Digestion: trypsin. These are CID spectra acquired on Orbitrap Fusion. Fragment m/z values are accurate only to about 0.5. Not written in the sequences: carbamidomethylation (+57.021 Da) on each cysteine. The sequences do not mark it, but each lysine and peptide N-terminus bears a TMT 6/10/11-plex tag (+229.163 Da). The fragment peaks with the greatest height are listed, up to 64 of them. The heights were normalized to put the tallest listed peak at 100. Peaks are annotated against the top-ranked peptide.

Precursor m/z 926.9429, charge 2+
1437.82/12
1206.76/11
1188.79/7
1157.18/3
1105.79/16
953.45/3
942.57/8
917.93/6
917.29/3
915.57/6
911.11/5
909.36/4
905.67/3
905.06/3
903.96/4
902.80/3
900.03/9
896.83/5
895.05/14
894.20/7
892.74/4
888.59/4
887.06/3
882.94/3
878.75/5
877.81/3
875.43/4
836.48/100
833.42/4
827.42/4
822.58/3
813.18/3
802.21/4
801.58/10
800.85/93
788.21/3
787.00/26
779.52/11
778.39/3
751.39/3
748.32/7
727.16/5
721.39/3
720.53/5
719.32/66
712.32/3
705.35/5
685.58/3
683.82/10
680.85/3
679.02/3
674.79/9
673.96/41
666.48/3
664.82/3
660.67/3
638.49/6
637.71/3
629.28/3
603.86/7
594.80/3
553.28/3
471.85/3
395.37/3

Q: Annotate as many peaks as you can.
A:
836.48  b12(2+)
800.85  b11(2+)
719.32  b10(2+)
1105.79  b7
1437.82  b10
1206.76  b8
779.52  b5
683.82  b9(2+)
942.57  b6
1188.79  b8-18
748.32  y6
638.49  a4
629.28  y5-18
666.48  b4

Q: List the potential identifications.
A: LHEGIYYTCAYAY
P(correct): 99%

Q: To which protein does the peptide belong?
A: EGF-like domain-containing protein (PAPYR_5068, A0ABQ8UMT4), residues 531 to 543.

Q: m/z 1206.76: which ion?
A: Ion: b8. m/z: 1206.76. Corresponds to the first 8 residues (LHEGIYYT), charge 1+.

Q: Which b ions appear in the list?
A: b4, b5, b6, b7, b8, b9, b10, b11 and b12.